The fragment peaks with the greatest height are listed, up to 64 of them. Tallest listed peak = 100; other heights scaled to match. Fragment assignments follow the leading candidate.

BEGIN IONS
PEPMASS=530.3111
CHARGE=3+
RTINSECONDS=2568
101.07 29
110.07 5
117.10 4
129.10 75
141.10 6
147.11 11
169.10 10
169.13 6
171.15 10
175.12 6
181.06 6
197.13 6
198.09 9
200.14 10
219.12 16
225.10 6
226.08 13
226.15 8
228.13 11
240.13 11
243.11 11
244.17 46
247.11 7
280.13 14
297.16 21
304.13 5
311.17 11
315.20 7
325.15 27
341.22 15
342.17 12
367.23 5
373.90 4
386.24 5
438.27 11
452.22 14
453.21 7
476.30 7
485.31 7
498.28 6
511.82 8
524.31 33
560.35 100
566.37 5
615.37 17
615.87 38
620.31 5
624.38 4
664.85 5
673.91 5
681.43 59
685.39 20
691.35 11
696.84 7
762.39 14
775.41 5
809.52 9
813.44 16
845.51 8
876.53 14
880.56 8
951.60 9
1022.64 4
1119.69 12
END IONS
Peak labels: 147.11 y1+ +K | 244.17 y2+ +P | 315.20 y3+ +A | 386.24 y4+ +A | 485.31 y5+ +V | 681.43 y7+ +PV | 341.22 y7++ | 809.52 y8+ +K | 880.56 y9+ +A | 951.60 y10+ +A | 476.30 y10++ | 1022.64 y11+ +A | 511.82 y11++ | 1119.69 y12+ +P | 560.35 y12++ | 624.38 y13++ +Q | 673.91 y14++ +V | 243.11 b2+ +QN | 342.17 b3+ +V | 129.10 y1-H2O+ | 226.15 y2-H2O+ | 615.87 y13-NH3++ | 225.10 b2-H2O+ | 226.08 b2-NH3+ | 325.15 b3-NH3+ | 452.22 b4-H2O+ | 453.21 b4-NH3+ | 620.31 b6-H2O+ | 691.35 b7-H2O+ | 762.39 b8-H2O+ | 101.07 a1+ | 524.31 p-H2O+++ | 141.10 int. PA-CO | 169.10 int. PA | 169.13 int. PV-CO | 197.13 int. PV | 200.14 int. AK | 228.13 int. VQ | 240.13 int. PAA | 297.16 int. QPA | 311.17 int. PAAA | 367.23 int. PVVA | 438.27 int. PVVAA
Putative peptide: QNVQPAAAKPVVAAPK
Match confidence: high
Modifications: none
Chemical formula: C71H121N21O20
Mass error: +1.1 ppm
Share of listed intensity explained: 79%
Cleavages seen: 13 of 15
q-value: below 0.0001
Protein's organism: Bacteroides intestinalis

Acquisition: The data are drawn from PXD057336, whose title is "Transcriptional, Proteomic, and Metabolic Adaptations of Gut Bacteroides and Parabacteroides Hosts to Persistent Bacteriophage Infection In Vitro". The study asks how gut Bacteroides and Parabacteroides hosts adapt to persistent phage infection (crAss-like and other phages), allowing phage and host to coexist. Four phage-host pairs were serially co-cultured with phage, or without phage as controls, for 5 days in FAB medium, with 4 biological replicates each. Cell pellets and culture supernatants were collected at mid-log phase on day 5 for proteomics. The digest was prepared with trypsin. Recorded with HCD fragmentation (instrument: Orbitrap Exploris 480).